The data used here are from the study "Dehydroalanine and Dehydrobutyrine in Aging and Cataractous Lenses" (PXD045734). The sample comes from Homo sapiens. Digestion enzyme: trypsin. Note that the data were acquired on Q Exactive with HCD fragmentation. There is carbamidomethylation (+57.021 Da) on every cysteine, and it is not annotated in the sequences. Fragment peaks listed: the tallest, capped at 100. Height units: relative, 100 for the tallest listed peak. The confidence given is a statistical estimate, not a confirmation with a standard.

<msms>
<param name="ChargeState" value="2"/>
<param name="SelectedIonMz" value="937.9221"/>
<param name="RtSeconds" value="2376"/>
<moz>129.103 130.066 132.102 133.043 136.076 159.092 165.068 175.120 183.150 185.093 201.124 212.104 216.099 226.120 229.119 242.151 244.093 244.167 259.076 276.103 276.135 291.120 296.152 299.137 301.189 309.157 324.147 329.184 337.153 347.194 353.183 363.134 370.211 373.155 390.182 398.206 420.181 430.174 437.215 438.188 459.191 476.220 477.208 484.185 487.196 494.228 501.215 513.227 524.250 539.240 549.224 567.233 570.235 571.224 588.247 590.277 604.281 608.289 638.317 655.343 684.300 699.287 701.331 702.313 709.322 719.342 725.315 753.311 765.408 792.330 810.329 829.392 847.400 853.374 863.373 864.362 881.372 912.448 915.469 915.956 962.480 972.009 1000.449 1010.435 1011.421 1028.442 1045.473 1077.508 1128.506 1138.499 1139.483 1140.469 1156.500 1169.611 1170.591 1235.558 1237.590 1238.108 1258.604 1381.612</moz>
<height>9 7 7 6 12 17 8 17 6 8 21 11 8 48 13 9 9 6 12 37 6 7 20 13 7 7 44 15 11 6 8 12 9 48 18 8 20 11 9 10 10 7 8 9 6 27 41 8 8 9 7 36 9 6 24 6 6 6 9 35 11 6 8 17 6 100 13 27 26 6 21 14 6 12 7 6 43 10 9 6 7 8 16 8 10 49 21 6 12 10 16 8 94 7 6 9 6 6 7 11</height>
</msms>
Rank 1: HWNEWGAFQPQM[+15.9949]QSL (high)
Calculated mass: 1873.8206 Da
Matched intensity: 69%
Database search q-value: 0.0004
Organism: Homo sapiens
Measured neutral mass: 1873.830 Da
Specificity: one end was not made by the enzyme
Residues the ladder does not order: H1-W2, P10-Q11, Q13-S14
Matched peaks:
mz,ion
132.102,y1
347.194,y3
494.228,y4
719.342,y6
847.400,y7
324.147,b2
438.188,b3
567.233,b4
753.311,b5
810.329,b6
881.372,b7
1028.442,b8
1156.500,b9
1381.612,b11
201.124,y2-H2O
329.184,y3-H2O
476.220,y4-H2O
477.208,y4-NH3
604.281,y5-H2O
655.343,y6-CH4SO
701.331,y6-H2O
702.313,y6-NH3
829.392,y7-H2O
420.181,b3-H2O
549.224,b4-H2O
792.330,b6-H2O
1010.435,b8-H2O
1011.421,b8-NH3
1138.499,b9-H2O
1139.483,b9-NH3
570.235,b9-NH3(2+)
296.152,a2
539.240,a4
725.315,a5
853.374,a7
1000.449,a8
1128.506,a9
216.099,int. QS
226.120,int. QP
244.093,int. NE
276.103,int. QM[+15.9949]
276.135,int. FQ
363.134,int. M[+15.9949]QS
373.155,int. EWG
430.174,int. WNE
487.196,int. NEWG
501.215,int. QPQM[+15.9949]
588.247,int. PQM[+15.9949]QS
159.092,imm. W